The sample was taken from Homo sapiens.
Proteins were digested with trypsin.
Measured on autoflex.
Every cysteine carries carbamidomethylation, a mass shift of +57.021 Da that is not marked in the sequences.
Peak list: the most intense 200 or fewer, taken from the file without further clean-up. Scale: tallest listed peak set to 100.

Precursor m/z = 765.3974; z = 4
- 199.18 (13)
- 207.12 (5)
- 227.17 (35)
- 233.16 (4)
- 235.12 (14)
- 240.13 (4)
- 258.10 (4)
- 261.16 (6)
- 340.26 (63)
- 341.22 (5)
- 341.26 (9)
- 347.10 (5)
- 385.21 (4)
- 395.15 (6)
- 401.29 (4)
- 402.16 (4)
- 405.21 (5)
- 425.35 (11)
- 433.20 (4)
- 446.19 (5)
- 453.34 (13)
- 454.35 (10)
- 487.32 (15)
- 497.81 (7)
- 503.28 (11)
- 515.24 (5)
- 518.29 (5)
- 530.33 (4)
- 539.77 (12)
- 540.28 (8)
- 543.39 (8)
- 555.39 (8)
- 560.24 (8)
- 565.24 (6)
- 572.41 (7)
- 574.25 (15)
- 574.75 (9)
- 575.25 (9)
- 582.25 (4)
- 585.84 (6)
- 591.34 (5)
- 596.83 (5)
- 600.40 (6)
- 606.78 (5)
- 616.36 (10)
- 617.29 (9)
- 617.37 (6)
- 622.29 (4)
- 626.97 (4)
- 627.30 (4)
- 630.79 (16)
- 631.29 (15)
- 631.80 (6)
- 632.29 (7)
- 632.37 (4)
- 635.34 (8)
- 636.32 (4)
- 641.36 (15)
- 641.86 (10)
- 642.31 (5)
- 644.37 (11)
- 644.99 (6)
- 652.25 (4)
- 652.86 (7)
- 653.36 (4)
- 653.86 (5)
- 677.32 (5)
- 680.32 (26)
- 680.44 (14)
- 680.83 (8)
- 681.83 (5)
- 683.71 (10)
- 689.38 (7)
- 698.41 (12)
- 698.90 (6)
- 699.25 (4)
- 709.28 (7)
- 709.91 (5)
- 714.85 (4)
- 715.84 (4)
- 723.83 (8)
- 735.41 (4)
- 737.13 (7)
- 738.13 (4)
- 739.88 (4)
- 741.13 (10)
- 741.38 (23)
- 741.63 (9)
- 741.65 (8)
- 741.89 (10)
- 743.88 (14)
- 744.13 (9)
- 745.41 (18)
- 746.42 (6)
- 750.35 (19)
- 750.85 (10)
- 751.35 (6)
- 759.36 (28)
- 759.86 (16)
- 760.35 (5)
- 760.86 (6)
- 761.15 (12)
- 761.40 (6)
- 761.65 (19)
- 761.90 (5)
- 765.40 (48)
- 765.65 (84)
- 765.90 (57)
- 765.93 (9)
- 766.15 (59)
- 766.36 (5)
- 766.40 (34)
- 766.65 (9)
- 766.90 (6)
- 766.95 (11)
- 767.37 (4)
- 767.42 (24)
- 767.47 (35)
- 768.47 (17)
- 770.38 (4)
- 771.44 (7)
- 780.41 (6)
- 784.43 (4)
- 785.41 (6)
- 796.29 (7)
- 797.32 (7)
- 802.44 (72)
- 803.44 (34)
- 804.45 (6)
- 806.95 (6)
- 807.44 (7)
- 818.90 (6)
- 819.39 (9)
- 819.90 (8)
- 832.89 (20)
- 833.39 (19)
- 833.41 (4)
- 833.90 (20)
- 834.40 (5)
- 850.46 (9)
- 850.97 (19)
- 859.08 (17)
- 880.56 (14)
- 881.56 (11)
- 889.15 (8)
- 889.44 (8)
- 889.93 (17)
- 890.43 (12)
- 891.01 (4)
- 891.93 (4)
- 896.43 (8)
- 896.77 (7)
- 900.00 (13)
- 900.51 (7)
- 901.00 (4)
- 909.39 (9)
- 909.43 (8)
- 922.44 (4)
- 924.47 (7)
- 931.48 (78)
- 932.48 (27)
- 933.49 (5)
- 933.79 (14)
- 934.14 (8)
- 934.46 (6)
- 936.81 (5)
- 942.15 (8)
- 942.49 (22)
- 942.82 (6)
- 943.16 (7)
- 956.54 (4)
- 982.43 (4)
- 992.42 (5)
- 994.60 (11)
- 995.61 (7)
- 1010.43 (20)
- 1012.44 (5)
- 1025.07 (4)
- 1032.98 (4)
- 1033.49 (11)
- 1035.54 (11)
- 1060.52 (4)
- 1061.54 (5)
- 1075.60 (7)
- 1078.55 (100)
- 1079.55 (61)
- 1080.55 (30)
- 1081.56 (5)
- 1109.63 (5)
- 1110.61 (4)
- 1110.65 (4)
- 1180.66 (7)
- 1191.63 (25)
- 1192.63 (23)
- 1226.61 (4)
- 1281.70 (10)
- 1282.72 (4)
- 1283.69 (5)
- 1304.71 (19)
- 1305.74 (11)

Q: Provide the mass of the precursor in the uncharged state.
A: 3057.560 Da [(m/z − 1.00728) × 4].

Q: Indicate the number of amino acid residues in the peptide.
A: The peptide has 29 residues.

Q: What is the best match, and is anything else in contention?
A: PHCGEAGSITHLVSAFLTADNISHGLLLK (confidence 99%)

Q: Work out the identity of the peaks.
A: 207.12 -> a2, 235.12 -> b2, 340.26 -> internal LLL, 341.26 -> internal LLL isotope, 347.10 -> internal CGE, 395.15 -> b3, 402.16 -> internal TADN, 405.21 -> internal VSAF, 446.19 -> b9-H2O²⁺, 497.81 -> y9²⁺, 543.39 -> y5, 565.24 -> b11-H2O²⁺, 574.25 -> b11²⁺, 574.75 -> b11²⁺ isotope, 575.25 -> b11²⁺ 2nd isotope, 626.97 -> b18³⁺, 627.30 -> b18³⁺ isotope, 630.79 -> b12²⁺, 631.29 -> b12²⁺ isotope, 641.36 -> y12²⁺, 641.86 -> y12²⁺ isotope, 652.25 -> b6, 680.32 -> b13²⁺, 680.44 -> y6, 680.83 -> b13²⁺ isotope, 683.71 -> y19³⁺, 689.38 -> y13-NH3²⁺, 709.28 -> b7, 714.85 -> b14-H2O²⁺, 723.83 -> b14²⁺, 741.13 -> y28⁴⁺, 741.38 -> y28⁴⁺ isotope, 741.63 -> y28⁴⁺ 2nd isotope, 741.89 -> y28⁴⁺ 3rd isotope, 750.35 -> b15-H2O²⁺, 759.36 -> b15²⁺, 759.86 -> b15²⁺ isotope, 761.15 -> parent-NH3⁴⁺, 761.40 -> parent-NH3⁴⁺ isotope, 761.65 -> parent-NH3⁴⁺ 2nd isotope, 761.90 -> parent-NH3⁴⁺ 3rd isotope, 765.40 -> parent⁴⁺, 765.65 -> parent⁴⁺ isotope, 765.90 -> parent⁴⁺ 2nd isotope, 766.15 -> parent⁴⁺ 3rd isotope, 767.47 -> y7, 768.47 -> y7 isotope, 771.44 -> y14²⁺, 796.29 -> b8, 806.95 -> y15²⁺, 832.89 -> b16²⁺, 850.46 -> y16²⁺, 880.56 -> y8, 881.56 -> y8 isotope, 889.44 -> b17²⁺, 889.93 -> b17²⁺ isotope, 890.43 -> b17²⁺ 2nd isotope, 891.01 -> y17-H2O²⁺, 900.00 -> y17²⁺, 900.51 -> y17²⁺ isotope, 901.00 -> y17²⁺ 2nd isotope, 909.39 -> b9, 933.79 -> b27³⁺, 942.15 -> y27³⁺, 956.54 -> y18²⁺, 982.43 -> a10, 992.42 -> b10-H2O, 994.60 -> y9, 995.61 -> y9 isotope, 1010.43 -> b10, 1025.07 -> y19²⁺, 1032.98 -> b20²⁺, 1075.60 -> y20²⁺, 1109.63 -> y10, 1180.66 -> y11, 1281.70 -> y12, 1282.72 -> y12 isotope